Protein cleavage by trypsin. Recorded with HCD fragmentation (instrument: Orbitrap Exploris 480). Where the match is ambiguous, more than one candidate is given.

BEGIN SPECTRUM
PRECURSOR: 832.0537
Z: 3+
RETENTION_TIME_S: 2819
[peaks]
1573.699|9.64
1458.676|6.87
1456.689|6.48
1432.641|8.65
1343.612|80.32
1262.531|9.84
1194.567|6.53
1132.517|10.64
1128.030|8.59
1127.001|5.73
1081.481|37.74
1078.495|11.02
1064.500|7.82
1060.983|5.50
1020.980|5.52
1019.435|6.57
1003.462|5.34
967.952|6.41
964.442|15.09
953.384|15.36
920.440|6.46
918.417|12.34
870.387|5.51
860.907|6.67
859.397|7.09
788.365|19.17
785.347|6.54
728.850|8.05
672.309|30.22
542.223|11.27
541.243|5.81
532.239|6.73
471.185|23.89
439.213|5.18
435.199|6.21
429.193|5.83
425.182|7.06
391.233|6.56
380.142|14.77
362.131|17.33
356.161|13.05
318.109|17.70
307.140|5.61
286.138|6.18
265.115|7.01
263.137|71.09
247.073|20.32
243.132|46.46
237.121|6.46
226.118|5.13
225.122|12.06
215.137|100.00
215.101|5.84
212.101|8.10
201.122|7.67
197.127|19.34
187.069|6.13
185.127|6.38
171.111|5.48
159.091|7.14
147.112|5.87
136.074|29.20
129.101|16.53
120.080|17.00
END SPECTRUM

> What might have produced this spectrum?
ELMDAVDTYIPNPDREEDKPF
Estimated confidence: 99%

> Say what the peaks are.
  120.08 imm F
  136.07 imm Y
  171.11 int AV
  187.07 int DA
  212.10 int PN
  215.10 int VD
  215.14 a2
  225.12 b2-18
  237.12 int TY-28
  243.13 b2
  247.07 int MD
  263.14 y2
  265.12 int TY
  286.14 int DAV
  318.11 int MDA
  356.16 b3-18
  362.13 int DTY-18
  380.14 int DTY
  391.23 y3
  471.19 b4-18
  542.22 b5-18
  672.31 y11(2+)
  728.85 y12(2+)
  860.91 y14(2+)
  918.42 y15(2+)
  920.44 y7
  967.95 y16(2+)
  1003.46 y17(2+)
  1060.98 y18(2+)
  1132.52 y9
  1343.61 y11
  1456.69 y12

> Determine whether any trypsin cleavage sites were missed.
Missed after R15; count 1.